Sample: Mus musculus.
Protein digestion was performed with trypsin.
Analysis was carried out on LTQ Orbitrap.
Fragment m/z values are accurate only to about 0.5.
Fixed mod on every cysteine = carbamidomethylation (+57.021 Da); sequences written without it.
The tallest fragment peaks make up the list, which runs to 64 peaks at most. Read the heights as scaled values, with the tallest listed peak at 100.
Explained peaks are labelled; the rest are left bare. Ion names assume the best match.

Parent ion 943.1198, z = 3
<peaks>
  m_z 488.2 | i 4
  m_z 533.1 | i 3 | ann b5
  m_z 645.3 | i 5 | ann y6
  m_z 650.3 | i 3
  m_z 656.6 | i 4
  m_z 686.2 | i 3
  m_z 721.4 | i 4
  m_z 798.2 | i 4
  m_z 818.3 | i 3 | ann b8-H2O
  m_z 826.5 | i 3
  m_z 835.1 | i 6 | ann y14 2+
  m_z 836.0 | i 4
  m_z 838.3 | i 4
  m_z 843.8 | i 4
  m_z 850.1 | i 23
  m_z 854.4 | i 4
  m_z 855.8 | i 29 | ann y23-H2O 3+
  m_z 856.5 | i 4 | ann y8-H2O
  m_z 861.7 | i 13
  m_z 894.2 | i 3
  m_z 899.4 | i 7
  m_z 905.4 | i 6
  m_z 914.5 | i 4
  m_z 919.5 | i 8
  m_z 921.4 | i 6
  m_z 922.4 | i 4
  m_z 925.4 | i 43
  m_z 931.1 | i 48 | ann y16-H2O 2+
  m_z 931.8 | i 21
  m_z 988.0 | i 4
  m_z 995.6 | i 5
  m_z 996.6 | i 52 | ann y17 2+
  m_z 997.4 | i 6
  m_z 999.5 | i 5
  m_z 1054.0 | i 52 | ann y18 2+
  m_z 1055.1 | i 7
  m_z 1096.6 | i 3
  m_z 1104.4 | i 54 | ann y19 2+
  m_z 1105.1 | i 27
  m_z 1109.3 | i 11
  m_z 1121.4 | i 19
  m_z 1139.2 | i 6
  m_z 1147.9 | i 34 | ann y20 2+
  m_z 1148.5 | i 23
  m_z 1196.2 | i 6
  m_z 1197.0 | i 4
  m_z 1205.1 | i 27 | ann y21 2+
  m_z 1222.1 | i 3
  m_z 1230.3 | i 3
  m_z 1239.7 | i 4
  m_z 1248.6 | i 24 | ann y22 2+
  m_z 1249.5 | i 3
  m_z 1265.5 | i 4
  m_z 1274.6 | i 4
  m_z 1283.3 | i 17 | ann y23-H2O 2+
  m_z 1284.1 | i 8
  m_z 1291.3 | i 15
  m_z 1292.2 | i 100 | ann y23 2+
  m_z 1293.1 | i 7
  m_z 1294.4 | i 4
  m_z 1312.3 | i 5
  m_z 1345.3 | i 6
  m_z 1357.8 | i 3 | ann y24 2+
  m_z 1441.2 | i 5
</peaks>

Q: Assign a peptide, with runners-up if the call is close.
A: {"LMSSNSTDLPLNIECFMNDK(+6)DVSGK(+6)": "almost certain, 99%"}

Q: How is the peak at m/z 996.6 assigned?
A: m/z 996.6 is assigned as y17 2+, that is, the last 17 residues (LPLNIECFMNDKDVSGK), charge 2+.

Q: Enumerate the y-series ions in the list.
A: y6, y14, y17, y18, y19, y20, y21, y22, y23 and y24.

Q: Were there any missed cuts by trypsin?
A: No missed cleavages.

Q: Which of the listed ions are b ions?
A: b5.